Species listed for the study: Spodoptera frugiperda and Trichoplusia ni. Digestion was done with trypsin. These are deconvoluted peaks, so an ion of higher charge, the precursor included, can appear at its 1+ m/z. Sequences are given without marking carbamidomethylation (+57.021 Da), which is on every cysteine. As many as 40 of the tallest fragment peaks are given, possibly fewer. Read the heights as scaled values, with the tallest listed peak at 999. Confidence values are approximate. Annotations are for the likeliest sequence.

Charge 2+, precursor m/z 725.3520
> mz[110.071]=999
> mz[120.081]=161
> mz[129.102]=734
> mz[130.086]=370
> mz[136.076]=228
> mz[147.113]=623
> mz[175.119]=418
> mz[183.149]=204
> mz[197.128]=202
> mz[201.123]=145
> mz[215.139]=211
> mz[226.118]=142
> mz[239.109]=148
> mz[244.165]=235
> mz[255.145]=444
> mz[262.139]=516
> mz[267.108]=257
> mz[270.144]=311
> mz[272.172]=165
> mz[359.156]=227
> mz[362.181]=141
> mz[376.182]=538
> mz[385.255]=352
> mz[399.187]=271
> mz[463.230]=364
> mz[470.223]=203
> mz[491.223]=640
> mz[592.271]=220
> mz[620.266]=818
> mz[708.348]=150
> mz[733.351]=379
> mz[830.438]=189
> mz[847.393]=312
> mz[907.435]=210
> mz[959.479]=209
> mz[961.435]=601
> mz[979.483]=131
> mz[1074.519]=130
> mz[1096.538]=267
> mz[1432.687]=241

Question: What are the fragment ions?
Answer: 147.113 is y1 +K, 262.139 is y2 +D, 376.182 is y3 +N, 830.438 is y7, 959.479 is y8 +E, 1096.538 is y9 +H, 491.223 is b4, 620.266 is b5 +E, 733.351 is b6 +I, 847.393 is b7 +N, 961.435 is b8 +N, 1074.519 is b9 +I, 129.102 is y1-H2O, 130.086 is y1-NH3, 359.156 is y3-NH3, 197.128 is a2, 463.230 is a4, 592.271 is a5, 267.108 is EH internal, 110.071 is imm H

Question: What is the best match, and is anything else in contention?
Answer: [Gln->pyro-Glu]-QLEHEINNINDK [almost certain, 99%]

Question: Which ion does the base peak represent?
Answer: It is imm H at m/z 110.071: the immonium ion of histidine.

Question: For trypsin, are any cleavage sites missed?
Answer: No site was missed.